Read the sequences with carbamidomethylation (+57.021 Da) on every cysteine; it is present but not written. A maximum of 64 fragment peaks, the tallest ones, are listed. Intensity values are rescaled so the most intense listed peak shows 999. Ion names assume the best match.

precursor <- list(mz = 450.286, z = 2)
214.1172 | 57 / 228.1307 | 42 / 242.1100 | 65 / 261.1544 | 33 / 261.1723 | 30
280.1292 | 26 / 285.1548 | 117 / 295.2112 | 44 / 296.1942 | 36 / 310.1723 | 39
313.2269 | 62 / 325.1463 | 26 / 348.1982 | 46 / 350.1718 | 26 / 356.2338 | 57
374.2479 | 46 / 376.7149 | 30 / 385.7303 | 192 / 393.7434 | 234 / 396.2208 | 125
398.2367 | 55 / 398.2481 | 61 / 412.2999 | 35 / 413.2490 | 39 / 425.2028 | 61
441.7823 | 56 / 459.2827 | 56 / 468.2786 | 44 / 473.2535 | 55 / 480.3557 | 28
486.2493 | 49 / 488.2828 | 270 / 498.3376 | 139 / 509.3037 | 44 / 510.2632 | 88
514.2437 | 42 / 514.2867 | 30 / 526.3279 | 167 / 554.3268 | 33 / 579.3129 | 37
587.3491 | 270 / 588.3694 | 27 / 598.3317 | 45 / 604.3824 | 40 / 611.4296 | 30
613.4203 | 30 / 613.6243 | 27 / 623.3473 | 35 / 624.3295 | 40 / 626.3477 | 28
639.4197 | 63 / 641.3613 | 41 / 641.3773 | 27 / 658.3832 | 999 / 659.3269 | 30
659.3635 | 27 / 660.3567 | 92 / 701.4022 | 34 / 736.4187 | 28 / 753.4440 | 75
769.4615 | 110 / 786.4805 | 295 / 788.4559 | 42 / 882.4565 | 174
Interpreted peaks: 214.1172 (int VN); 261.1544 (y2); 285.1548 (int AVN); 295.2112 (b3-H2O); 296.1942 (b3-NH3); 313.2269 (b3); 393.7434 (y7++); 398.2367 (int AVNI); 412.2999 (b4); 413.2490 (int KAVN); 441.7823 (p-NH3++); 488.2828 (y4); 498.3376 (a5); 509.3037 (b5-NH3); 526.3279 (b5); 587.3491 (y5); 639.4197 (b6); 641.3613 (y6-NH3); 658.3832 (y6); 769.4615 (y7-NH3); 786.4805 (y7)
ID: LKAVNINK
Confidence: 0.99
Modified residues: none
Molecular formula: C40H74N12O11
Theoretical neutral mass: 898.5600 Da
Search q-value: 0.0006
Protein's organism: Flavobacterium johnsoniae
Measured neutral mass: 898.557 Da

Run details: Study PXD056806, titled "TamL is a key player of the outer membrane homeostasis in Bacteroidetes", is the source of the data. Species of origin: Flavobacterium johnsoniae. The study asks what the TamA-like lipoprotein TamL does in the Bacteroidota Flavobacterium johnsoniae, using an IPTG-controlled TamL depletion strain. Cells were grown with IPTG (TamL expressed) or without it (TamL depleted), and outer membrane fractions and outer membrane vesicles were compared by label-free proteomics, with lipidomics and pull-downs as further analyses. Sample details: medium: CYE medium. Cleaved with trypsin. Measurements were performed with timsTOF Pro as the instrument.